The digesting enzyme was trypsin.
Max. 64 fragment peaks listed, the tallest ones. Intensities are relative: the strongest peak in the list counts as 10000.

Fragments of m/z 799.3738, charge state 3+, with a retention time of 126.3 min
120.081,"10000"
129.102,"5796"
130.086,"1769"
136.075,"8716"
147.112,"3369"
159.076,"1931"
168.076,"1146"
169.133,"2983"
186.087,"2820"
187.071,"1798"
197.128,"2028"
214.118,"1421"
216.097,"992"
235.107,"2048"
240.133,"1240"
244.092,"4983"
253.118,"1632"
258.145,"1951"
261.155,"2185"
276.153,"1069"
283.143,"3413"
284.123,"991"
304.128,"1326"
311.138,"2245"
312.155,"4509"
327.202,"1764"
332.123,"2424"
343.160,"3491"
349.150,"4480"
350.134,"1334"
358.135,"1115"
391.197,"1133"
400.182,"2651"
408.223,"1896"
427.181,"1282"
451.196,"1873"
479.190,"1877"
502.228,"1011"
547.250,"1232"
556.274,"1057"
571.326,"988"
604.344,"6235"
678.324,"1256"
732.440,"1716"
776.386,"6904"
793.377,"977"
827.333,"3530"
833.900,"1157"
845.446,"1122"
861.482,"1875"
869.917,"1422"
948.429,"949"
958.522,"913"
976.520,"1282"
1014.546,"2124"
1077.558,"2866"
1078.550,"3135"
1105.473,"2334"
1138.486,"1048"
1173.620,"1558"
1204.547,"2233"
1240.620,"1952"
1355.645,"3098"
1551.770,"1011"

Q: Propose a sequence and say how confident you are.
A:
#1 QGYFYADPVDYTDEKPVFNK	99%

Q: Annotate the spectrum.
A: 120.08: immonium F, 136.08: immonium Y, 776.39: y13^2, 604.34: y5, 129.10: y1-H2O, 312.16: int. DPV, 349.15: b3, 827.33: b7-H2O, 283.14: int. YF-CO, 147.11: y1, 1355.65: y11, 169.13: int. PV-CO, 1077.56: y9, 186.09: b2, 332.12: b3-NH3, 311.14: int. YF, 261.16: y2, 235.11: int. YA, 197.13: int. PV, 1240.62: y10, 258.15: int. EK, 408.22: y3, 479.19: b4-NH3, 861.48: y7, 130.09: y1-NH3, 732.44: y6, 350.13: int. YAD, 427.18: int. DPVD, 678.32: y11^2, 240.13: int. EK-H2O, 833.90: y14^2, 168.08: b2-H2O, 391.20: y3-NH3, 1138.49: b10-H2O, 1551.77: y13, 284.12: int. ADP
Probable second peptide in the scan: DAGNLDKFDEVIAEM[Oxidation]KEVVEK (3+), giving 187.07: b2, 244.09: b3, 276.15: y2, 358.14: b4, 1078.55: y9, 1105.47: b10, 1204.55: b11